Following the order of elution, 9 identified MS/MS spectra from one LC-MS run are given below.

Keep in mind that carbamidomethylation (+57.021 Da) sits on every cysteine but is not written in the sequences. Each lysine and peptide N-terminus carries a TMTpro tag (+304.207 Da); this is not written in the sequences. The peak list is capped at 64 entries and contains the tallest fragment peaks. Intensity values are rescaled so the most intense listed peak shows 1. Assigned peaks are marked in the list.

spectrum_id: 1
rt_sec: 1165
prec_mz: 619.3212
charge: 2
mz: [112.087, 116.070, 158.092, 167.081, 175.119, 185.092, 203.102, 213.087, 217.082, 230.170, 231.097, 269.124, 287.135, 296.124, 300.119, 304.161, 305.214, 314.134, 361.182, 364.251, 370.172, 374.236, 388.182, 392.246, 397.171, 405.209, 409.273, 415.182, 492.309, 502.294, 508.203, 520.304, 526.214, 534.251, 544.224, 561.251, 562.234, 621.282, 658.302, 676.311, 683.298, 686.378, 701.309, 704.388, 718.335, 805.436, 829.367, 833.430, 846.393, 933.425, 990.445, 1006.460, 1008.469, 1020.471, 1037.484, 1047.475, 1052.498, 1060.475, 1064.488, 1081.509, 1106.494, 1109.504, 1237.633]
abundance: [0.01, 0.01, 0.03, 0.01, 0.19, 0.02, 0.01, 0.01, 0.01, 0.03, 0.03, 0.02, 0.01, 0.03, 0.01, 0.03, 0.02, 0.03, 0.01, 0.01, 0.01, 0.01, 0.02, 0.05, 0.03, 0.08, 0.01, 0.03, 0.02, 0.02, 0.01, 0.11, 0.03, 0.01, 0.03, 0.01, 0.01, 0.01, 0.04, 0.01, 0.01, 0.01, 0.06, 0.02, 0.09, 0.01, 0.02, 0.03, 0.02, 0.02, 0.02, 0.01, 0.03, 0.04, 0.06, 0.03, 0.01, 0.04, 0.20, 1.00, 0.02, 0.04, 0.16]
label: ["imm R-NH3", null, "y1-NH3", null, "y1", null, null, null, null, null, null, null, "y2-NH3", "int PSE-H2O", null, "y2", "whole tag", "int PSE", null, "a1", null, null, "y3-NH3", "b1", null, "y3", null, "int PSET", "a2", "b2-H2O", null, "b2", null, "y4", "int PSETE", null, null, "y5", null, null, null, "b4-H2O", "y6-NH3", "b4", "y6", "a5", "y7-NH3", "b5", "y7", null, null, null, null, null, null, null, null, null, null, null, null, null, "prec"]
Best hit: SQPSETER (high)

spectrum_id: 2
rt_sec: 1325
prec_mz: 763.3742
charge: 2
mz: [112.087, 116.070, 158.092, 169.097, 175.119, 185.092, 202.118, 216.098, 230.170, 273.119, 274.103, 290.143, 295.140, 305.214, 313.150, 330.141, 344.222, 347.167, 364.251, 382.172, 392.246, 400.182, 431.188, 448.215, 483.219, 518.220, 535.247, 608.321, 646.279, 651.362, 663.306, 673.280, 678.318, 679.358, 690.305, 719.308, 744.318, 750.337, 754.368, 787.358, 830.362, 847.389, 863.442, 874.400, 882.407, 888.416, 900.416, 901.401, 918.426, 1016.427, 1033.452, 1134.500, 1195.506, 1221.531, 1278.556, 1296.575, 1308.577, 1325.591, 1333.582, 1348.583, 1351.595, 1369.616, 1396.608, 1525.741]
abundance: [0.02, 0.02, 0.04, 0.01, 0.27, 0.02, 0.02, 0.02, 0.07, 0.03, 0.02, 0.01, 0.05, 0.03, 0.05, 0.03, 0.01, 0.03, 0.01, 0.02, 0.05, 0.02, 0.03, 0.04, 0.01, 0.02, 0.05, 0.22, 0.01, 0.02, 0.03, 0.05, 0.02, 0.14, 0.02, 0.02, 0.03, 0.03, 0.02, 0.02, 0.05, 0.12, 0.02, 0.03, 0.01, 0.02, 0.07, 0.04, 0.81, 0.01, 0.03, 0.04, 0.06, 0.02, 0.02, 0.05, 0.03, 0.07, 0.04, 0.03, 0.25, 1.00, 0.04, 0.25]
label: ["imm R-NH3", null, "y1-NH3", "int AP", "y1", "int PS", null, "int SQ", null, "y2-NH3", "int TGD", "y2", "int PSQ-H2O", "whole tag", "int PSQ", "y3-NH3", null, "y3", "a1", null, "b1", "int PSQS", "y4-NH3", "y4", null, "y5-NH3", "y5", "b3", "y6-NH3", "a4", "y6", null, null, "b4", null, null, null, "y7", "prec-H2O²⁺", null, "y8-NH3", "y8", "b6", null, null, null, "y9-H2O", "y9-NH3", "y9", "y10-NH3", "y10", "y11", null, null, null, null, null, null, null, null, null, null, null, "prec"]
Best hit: STDAPSQSTGDR (high)

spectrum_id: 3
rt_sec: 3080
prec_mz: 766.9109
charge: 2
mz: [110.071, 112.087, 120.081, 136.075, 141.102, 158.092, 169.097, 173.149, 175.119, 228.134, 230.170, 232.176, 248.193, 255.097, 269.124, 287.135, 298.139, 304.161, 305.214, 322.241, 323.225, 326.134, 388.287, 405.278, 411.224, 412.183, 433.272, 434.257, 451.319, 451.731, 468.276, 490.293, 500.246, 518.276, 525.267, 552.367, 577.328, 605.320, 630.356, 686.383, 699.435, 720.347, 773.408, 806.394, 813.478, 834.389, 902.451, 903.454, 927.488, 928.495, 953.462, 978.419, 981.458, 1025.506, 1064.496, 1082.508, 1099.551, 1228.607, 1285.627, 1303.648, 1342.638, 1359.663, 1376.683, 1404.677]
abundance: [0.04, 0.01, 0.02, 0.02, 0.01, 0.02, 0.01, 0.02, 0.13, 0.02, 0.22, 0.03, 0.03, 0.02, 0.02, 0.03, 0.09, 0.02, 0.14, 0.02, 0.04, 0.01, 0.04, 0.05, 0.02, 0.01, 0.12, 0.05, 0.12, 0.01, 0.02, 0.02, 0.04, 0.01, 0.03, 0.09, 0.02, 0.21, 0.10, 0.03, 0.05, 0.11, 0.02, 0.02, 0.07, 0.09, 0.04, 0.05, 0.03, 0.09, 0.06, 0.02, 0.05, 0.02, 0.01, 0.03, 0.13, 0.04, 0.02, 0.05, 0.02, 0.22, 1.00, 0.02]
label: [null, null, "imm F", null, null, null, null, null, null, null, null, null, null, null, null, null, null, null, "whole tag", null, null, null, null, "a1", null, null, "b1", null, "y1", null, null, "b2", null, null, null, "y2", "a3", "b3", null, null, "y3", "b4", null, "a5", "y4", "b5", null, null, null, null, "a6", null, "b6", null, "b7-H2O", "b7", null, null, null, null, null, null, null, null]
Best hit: QGDDNFTK (high)
Likely co-fragmented peptide: EGNPAEINVER (2+, m/z 766.41): 175.119: y1, 304.161: y2, 630.356: y5, 773.408: b5, 902.451: b6, 927.488: y8

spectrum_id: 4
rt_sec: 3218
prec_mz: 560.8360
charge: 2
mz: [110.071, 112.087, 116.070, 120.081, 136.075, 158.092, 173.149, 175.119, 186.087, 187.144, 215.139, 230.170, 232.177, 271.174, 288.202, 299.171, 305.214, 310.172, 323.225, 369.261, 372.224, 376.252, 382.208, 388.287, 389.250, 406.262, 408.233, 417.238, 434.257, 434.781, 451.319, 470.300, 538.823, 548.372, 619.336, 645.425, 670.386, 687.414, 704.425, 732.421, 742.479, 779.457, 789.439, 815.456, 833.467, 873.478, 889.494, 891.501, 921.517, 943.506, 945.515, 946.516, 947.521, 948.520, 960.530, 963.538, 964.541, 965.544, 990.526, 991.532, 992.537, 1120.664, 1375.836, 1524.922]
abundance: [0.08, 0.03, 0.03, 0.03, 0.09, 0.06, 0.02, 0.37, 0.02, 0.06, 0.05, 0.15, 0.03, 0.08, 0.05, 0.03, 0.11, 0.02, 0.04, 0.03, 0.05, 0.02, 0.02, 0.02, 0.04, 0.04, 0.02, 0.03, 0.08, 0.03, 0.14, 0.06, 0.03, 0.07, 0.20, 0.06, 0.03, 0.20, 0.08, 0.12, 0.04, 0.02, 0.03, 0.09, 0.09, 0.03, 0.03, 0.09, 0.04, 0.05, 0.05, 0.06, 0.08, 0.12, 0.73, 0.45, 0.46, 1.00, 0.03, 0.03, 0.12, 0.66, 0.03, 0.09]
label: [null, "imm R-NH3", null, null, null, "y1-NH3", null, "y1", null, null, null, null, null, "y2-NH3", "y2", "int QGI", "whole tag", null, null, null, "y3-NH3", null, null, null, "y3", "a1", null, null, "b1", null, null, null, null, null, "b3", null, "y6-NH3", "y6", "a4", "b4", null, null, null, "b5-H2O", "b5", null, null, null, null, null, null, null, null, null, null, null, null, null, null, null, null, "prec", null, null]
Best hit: EQGITLR (high)

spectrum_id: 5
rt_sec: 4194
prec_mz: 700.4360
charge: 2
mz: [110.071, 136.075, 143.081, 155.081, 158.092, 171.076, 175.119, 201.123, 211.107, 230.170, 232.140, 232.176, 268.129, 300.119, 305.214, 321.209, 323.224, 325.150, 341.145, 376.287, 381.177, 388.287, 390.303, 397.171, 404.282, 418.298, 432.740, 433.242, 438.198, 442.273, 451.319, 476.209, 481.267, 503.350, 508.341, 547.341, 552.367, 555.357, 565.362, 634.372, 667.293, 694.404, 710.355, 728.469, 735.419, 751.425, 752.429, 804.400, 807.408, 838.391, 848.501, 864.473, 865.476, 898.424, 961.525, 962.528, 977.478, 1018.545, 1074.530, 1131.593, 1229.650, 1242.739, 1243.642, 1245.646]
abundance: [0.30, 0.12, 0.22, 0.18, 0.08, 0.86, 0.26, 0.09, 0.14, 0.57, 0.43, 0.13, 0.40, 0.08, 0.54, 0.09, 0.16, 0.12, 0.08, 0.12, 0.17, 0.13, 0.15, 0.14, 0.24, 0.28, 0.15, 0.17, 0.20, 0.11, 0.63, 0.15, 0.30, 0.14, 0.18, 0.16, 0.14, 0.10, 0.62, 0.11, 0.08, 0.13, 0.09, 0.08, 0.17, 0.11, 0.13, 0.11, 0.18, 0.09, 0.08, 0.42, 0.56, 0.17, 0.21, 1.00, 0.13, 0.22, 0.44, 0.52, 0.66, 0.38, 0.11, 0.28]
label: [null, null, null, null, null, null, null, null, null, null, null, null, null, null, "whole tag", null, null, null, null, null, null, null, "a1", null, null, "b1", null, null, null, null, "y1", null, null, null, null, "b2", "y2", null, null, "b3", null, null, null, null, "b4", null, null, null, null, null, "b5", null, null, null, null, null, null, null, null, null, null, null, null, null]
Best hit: IESTLTK (fairly high)

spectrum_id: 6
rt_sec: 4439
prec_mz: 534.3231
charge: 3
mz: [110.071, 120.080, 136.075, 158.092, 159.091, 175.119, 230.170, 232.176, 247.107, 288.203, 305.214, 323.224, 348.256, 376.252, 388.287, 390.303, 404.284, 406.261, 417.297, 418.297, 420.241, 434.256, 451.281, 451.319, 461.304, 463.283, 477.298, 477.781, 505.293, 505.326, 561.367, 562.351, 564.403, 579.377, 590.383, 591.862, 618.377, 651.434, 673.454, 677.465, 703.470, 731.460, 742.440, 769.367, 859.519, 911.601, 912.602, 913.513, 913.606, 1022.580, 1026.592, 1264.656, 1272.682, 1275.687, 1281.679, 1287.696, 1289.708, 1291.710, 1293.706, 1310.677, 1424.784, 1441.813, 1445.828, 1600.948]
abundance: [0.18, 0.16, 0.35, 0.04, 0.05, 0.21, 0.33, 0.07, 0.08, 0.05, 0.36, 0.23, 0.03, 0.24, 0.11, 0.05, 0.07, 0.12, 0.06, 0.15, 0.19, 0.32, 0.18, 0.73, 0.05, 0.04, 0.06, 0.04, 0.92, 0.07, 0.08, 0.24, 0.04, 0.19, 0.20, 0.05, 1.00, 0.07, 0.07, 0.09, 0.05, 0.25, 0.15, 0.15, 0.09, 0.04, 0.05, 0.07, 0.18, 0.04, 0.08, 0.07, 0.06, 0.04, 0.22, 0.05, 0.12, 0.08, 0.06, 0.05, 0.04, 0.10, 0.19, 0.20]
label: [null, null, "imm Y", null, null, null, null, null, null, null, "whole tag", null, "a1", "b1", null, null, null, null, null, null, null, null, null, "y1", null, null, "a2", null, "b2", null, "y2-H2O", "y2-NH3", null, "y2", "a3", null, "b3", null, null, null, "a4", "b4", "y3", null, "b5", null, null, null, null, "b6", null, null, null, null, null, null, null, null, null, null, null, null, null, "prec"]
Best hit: AELIQYQK (high)

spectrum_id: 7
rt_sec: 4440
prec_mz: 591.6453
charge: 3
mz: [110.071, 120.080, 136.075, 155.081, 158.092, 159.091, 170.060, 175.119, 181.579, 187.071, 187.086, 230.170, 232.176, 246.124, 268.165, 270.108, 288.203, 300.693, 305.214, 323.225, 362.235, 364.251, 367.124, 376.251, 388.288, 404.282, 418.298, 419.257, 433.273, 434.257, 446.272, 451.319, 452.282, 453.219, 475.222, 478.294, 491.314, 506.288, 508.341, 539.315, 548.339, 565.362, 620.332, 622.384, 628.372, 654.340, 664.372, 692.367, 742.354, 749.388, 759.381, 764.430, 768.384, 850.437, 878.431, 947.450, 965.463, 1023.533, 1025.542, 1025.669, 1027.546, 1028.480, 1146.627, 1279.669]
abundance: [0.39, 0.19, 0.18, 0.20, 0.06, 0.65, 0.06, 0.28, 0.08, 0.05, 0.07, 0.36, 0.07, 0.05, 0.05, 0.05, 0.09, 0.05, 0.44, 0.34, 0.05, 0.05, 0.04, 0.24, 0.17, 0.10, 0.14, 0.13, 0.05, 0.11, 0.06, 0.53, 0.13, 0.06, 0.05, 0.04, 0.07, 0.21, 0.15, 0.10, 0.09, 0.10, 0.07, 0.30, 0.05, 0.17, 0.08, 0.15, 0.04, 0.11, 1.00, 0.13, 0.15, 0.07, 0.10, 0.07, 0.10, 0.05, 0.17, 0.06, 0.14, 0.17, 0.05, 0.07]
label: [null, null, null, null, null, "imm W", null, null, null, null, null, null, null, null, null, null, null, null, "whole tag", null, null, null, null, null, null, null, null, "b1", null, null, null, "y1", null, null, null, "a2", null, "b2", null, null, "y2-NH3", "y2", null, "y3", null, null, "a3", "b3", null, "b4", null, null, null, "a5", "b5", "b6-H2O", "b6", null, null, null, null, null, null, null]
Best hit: NSWGESWGNK (high)

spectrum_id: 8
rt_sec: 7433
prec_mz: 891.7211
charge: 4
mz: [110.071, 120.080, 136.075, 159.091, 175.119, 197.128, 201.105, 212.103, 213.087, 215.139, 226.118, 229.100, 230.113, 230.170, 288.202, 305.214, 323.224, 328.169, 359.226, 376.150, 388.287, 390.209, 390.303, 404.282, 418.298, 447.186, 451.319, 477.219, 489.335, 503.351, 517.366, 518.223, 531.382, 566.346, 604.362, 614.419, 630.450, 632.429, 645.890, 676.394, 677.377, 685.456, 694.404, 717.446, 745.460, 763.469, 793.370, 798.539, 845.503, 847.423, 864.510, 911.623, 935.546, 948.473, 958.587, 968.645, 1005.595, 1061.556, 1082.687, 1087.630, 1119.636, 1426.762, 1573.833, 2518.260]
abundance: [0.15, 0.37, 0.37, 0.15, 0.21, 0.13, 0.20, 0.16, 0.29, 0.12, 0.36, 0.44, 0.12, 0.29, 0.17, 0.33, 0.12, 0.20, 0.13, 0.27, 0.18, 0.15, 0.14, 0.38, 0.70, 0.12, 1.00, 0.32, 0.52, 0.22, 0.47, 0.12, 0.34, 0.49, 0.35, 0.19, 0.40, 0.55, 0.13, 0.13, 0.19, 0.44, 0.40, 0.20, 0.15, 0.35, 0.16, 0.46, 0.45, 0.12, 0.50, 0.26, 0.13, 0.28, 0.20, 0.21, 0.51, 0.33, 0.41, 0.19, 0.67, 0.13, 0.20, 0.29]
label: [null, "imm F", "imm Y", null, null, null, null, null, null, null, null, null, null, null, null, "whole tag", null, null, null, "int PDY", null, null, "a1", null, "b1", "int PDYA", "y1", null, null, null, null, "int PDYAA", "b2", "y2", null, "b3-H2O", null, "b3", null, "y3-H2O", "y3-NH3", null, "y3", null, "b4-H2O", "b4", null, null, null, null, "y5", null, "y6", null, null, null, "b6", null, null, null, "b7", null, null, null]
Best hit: LLTMEINPDYAAITQQM[Oxidation]LDFAGLQDK (fairly high)

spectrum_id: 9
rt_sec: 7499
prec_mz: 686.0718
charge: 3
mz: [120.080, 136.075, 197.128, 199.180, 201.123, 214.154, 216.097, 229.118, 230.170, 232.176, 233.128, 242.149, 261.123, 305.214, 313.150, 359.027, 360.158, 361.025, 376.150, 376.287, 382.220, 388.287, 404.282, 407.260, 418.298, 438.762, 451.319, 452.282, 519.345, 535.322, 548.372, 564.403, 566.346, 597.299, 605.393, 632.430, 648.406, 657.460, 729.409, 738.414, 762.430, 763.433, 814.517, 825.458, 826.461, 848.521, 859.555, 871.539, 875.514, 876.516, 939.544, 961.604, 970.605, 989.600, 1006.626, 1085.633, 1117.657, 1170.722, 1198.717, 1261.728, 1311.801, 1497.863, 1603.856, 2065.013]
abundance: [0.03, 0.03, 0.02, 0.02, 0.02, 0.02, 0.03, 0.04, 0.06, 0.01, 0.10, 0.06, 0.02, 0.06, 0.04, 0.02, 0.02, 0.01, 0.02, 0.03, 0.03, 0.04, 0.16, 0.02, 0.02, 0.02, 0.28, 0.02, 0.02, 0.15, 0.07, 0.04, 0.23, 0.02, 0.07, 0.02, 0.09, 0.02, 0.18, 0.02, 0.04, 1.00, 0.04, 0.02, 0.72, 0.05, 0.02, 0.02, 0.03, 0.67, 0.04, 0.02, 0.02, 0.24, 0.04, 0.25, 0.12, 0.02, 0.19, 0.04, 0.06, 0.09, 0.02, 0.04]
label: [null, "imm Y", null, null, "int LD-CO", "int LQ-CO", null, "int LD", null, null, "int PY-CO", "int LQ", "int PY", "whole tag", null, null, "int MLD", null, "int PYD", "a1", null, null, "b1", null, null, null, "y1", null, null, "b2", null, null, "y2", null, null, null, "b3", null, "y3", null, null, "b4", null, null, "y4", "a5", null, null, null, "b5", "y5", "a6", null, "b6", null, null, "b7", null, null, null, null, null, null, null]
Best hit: VMLDLLQIPYDK (high)

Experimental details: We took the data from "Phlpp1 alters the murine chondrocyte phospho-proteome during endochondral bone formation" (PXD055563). Species of origin: Mus musculus. Experimental condition: material: chondrocytes; extract: total protein (unenriched); fraction: 09. The digestion used trypsin. Instrument: Orbitrap Fusion Lumos.